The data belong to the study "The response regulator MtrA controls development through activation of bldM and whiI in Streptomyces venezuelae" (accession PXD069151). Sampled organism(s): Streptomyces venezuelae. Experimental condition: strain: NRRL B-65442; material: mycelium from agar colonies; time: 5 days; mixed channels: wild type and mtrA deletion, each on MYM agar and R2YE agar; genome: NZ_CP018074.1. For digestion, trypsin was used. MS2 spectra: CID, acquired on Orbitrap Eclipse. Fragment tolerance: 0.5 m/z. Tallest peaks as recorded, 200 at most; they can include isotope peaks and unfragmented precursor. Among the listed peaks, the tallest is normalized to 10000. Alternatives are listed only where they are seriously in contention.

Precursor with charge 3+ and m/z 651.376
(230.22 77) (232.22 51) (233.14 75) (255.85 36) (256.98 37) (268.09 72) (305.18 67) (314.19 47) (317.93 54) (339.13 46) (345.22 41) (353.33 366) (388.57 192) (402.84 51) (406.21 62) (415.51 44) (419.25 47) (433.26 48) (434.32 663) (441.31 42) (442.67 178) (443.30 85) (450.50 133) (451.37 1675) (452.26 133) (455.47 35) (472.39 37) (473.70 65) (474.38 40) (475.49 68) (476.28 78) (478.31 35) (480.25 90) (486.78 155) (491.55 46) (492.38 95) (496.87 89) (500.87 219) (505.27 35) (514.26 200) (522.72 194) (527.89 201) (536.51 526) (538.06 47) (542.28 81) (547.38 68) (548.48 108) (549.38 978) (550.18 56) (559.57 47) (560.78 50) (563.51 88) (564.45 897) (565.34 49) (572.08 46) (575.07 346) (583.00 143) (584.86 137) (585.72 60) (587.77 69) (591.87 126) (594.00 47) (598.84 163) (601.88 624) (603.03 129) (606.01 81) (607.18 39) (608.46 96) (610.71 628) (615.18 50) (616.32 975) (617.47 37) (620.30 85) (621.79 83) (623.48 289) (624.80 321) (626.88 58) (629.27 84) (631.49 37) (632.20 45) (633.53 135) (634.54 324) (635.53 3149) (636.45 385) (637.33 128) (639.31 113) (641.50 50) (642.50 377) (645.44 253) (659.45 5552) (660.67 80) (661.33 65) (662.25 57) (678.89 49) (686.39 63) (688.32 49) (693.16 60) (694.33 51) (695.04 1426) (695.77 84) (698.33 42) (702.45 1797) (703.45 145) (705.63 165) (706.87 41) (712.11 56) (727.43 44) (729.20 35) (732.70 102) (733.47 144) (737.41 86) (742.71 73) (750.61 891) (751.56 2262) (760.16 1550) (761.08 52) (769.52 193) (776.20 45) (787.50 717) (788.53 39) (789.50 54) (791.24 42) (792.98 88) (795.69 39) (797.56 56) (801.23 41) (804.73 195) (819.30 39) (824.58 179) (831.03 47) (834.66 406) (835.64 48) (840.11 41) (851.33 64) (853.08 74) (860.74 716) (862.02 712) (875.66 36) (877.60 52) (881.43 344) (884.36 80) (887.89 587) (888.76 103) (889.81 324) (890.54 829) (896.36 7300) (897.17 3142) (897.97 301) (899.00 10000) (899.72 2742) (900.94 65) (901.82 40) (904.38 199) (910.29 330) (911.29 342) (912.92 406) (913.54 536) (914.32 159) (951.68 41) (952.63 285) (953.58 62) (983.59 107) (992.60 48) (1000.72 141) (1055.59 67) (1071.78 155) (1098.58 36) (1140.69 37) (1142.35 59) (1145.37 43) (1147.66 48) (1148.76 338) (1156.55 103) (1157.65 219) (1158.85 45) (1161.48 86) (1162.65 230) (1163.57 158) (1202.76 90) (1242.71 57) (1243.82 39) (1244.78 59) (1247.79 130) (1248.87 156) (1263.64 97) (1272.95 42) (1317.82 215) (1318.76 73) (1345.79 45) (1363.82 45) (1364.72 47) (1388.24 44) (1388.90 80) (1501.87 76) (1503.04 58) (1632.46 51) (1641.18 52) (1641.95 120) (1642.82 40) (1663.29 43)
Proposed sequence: [+304.2071]-EDRVPVAMDALK[+304.2071] (prob. 99%)
Mods: a TMTpro tag on the N-terminus and a TMTpro tag on K12
Calculated mass: 1951.1058 Da
Intensity explained: 36%
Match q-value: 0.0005
Organism: Streptomyces venezuelae
Order taken from the database: P5-V6
Peaks accounted for: y1 +K[+304.2071] 451.37; y2 +L 564.45; y3 +A 635.53; y4 +D 750.61; y5 +M 881.43; y6 +A 952.63; y8 +PV 1148.76; y8^2 575.07; y10^2 +RV 702.45; y11^2 +D 760.16; b2 +[+304.2071]-ED 549.38; b3^2 +R 353.33; b6^2 +VPV 500.87; b7^2 +A 536.51; b8^2 +M 601.88; b9 +D 1317.82; b9^2 659.45; b10^2 +A 695.04; b11^2 +L 751.56; b4-NH3 787.50; prec-H2O^3 645.44; y1 isotope 452.26; b2 isotope 550.18; y2 isotope 565.34; y3 isotope 636.45; b4-NH3 isotope 788.53; y6 isotope 953.58; b9 isotope 1318.76